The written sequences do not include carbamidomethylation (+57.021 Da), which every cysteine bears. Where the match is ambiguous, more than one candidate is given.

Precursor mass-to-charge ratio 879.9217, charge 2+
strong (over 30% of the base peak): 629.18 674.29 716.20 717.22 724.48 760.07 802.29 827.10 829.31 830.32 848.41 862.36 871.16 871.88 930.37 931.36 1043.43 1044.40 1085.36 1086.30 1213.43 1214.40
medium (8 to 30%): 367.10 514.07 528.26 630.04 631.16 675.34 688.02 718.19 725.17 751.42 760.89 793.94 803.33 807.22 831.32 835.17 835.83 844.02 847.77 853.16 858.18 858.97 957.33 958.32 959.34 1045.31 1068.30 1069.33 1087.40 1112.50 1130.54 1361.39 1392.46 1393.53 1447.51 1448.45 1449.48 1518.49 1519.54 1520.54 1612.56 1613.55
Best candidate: [Delta:H(2)C(2)]-TIASFQQQLSDM[Oxidation]GYK
Conf.: 90%
Error: -0.3 ppm; Intensity explained: 58%; Cleavages seen: 11 of 14; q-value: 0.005; Protein: Isocitrate lyase (aceA, P0A9G6); Protein positions: 332-346; Order not fixed by the main ion series: T1-I2, S4-F5, G13-Y14
Interpreted peaks: 367.10 y3, 514.07 y4, 528.26 b5-H2O, 629.18 y5, 630.04 y5 iso1, 674.29 b6, 675.34 b6 iso1, 716.20 y6, 717.22 y6 iso1, 724.48 y12(2+), 760.07 y13(2+), 802.29 b7, 803.33 b7 iso1, 829.31 y7, 871.16 p-H2O(2+), 930.37 b8, 931.36 b8 iso1, 957.33 y8, 1043.43 b9, 1044.40 b9 iso1, 1085.36 y9, 1086.30 y9 iso1, 1112.50 b10-H2O, 1130.54 b10, 1213.43 y10, 1392.46 b12, 1393.53 b12 iso1, 1447.51 y12, 1518.49 y13, 1612.56 b14

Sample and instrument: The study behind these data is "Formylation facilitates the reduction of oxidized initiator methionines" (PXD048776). Sample from Escherichia coli. Sample conditions: method: C18 nanoLC, Orbitrap Fusion Lumos, positive mode, DDA CID. The proteins had been digested by trypsin. Fragmentation used: CID. The fragment scans are low resolution (about ±0.5 m/z).